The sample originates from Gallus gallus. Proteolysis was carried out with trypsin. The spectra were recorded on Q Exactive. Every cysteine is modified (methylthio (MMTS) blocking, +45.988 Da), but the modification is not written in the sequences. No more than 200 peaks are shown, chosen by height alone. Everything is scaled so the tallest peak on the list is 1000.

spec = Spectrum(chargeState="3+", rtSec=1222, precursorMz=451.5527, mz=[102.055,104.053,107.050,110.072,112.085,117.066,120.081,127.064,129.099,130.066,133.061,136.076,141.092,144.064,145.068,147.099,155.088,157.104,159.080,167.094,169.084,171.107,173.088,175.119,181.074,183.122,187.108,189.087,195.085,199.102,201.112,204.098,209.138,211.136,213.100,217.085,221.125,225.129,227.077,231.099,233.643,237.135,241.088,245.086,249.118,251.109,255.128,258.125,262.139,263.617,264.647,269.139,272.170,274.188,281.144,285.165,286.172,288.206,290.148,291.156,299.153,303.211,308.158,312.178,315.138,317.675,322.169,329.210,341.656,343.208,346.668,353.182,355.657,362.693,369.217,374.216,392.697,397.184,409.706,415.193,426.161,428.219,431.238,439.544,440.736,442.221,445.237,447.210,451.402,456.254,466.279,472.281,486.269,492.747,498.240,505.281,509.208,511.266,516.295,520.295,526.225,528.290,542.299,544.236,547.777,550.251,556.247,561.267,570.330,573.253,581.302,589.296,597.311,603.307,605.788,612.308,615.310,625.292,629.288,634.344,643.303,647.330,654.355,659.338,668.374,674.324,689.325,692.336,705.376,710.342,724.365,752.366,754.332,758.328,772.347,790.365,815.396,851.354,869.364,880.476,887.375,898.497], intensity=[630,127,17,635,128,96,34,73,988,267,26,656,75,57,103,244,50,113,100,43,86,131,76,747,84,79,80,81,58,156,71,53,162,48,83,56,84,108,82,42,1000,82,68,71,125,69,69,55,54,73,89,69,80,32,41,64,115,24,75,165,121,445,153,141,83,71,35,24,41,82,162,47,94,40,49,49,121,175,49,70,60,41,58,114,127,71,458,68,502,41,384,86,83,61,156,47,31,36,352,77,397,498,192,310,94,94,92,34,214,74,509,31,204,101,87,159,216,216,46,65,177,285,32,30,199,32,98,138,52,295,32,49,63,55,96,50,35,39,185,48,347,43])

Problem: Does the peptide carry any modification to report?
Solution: No modifications to list.

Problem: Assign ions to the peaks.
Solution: 175.119 = y1 +R, 303.211 = y2 +K, 466.279 = y3 +Y, 233.643 = y3++, 581.302 = y4 +D, 291.156 = y4++, 710.342 = y5 +E, 547.777 = y8++ +REV, 612.308 = y9++ +E, 415.193 = b3 +EER, 544.236 = b4 +E, 643.303 = b5 +V, 772.347 = b6 +E, 887.375 = b7 +D, 225.129 = y3-NH3++, 692.336 = y5-H2O, 346.668 = y5-H2O++, 397.184 = b3-H2O, 526.225 = b4-H2O, 263.617 = b4-H2O++, 625.292 = b5-H2O, 754.332 = b6-H2O, 869.364 = b7-H2O, 102.055 = a1, 231.099 = a2, 615.310 = a5, 112.085 = immonium R-NH3, 136.076 = immonium Y

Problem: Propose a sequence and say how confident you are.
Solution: EEREVEDYKR
Reliability: confident

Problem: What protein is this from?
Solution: Heteroous nuclear ribonucleoprotein A3 (HNRNPA3, A0A1D5PXH1), residues 6 to 15.

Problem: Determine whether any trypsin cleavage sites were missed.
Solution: The missed-cleavage count is 2, with no cut after R3 and K9.

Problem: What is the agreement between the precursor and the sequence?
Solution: Compared with the calculated m/z (451.5529), the error amounts to -0.4 ppm.